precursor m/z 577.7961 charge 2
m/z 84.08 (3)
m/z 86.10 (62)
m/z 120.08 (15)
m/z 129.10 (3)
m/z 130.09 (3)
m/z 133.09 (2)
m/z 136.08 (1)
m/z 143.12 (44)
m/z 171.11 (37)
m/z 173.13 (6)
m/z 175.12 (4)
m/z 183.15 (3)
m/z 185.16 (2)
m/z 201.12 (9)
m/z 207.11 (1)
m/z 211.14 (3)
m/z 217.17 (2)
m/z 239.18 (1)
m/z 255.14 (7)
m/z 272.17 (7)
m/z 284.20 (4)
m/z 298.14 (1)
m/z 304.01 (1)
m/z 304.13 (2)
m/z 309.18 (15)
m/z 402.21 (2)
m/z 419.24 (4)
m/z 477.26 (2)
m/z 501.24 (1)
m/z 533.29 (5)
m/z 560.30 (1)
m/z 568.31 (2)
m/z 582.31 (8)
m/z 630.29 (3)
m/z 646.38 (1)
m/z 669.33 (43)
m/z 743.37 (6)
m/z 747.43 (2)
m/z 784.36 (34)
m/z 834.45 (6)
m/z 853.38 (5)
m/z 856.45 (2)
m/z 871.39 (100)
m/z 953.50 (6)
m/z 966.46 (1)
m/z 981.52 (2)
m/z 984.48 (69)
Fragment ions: y1 +R 175.12 | y2 +P 272.17 | y3 +F 419.24 | y4 +Y 582.31 | y5 +S 669.33 | y6 +D 784.36 | y7 +S 871.39 | y8 +I 984.48 | b2 +AV 171.11 | b3 +I 284.20 | y2-NH3 255.14 | y3-NH3 402.21 | y7-H2O 853.38 | a2 143.12 | int. IS-CO 173.13 | int. IS 201.12 | L/I immonium 86.10 | F immonium 120.08 | Y immonium 136.08
First choice: AVISDSYFPR (confidence 99%)
Mods: none
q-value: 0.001
From protein: Laminin subunit gamma-1 (LAMC1, P11047)
Location: 548-557
Organism: Homo sapiens
Order taken from the database: A1-V2

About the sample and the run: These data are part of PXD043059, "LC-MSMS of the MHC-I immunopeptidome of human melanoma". The sample under study is from Homo sapiens. Conditions of this sample: extract: MHC class I immunoprecipitated peptides. Protease: none. Instrument used: orbitrap.